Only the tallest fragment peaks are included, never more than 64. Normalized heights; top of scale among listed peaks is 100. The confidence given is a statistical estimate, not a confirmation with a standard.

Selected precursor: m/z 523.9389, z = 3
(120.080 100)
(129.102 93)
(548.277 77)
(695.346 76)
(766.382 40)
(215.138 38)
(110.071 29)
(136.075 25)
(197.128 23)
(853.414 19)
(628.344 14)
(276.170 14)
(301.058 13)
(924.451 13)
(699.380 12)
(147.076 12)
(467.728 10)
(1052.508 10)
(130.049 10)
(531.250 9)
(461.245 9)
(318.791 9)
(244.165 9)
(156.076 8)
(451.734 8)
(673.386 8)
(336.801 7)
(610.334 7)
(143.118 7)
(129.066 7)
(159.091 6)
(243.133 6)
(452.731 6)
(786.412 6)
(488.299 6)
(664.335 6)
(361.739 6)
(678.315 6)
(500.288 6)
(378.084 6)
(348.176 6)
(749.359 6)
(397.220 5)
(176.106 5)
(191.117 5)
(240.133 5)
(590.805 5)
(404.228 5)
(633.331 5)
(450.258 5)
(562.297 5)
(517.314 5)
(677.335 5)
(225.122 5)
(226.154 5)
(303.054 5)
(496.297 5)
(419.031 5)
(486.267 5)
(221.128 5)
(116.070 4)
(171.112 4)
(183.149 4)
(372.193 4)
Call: EIFKQASAFSRASQ - 99%
Mods: none; Chemical formula: C69H108N20O22; Calculated monoisotopic mass: 1568.7947 Da; Intensity explained: 60%; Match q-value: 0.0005; Residues the ladder does not order: E1-I2, A12-S13
Peak assignments: {"imm F": 120.080, "y1-H2O": 129.066, "y1-NH3": 130.049, "y1": 147.076, "a2": 215.138, "b2-H2O": 225.122, "b2": 243.133, "internal-FK": 276.170, "y6^2+": 348.176, "b3-H2O": 372.193, "internal-FKQ": 404.228, "y4": 461.245, "b4-H2O": 500.288, "internal-IFKQ": 517.314, "y5-NH3": 531.250, "y5": 548.277, "y11^2+": 590.805, "b5-H2O": 628.344, "b11^2+": 633.331, "y12^2+": 664.335, "y6-H2O": 677.335, "y6-NH3": 678.315, "y6": 695.346, "b6-H2O": 699.380, "y7-NH3": 749.359, "y7": 766.382, "b7-H2O": 786.412, "y8": 853.414, "y9": 924.451, "y10": 1052.508}

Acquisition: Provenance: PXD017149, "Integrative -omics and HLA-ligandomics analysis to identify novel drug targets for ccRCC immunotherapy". Origin (species): Homo sapiens. The sample: material: tumor tissue; clinical group: clear cell renal cell carcinoma; extract: HLA class II peptides (Tü39 and L243 immunoprecipitation). Note that the peptides were measured with no protease digestion. MS instrument: LTQ Orbitrap | fragmentation: HCD.